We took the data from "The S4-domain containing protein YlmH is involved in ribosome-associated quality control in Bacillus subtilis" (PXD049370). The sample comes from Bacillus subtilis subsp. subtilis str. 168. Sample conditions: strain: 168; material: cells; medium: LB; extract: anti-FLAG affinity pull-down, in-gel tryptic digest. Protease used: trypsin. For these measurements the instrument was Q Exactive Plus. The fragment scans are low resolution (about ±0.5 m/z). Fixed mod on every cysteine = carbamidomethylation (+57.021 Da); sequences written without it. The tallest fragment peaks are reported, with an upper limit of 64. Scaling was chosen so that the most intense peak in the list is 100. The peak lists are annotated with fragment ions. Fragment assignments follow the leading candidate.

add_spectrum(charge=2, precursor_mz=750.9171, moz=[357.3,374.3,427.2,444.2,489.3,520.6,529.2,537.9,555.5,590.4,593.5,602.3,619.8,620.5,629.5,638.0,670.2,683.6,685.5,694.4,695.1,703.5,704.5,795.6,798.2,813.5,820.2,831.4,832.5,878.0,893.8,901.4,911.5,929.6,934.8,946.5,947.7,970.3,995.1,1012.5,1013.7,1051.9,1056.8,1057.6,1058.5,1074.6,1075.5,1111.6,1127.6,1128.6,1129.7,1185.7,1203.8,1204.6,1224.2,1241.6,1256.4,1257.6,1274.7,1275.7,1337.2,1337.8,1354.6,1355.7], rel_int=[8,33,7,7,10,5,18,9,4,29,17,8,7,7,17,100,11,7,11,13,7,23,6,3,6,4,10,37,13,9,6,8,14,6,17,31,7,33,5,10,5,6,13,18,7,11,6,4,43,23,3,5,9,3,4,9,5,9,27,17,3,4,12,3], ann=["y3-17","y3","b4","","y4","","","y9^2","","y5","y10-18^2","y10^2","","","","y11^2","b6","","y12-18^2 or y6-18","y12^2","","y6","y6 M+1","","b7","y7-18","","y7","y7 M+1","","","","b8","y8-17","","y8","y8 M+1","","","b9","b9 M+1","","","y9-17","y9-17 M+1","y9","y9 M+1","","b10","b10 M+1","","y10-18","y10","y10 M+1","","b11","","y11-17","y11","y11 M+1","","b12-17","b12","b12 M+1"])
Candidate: LIAEQDKLTDNLK
Match probability: 99%
Other contenders: none found
Molecular formula: C65H113N17O23; Monoisotopic mass: 1499.8195 Da; Intensity explained: 75%; Bond coverage: 12 of 12; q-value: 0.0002